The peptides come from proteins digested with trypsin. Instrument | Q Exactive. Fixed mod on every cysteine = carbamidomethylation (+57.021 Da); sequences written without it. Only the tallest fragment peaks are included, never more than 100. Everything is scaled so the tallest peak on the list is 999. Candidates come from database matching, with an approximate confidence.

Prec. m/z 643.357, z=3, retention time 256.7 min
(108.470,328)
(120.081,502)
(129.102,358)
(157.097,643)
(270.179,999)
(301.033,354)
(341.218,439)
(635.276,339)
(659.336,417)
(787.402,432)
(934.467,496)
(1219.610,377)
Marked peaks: 120.081 -> F immonium; 129.102 -> a1; 157.097 -> b1; 270.179 -> b2; 341.218 -> b3; 659.336 -> y6; 787.402 -> y7; 934.467 -> y8; 1219.610 -> y11
Likeliest peptide: (+43.01)-LLAALALGDLFQNEGLAR (very low, 35%) / none of these (moderate, 65%)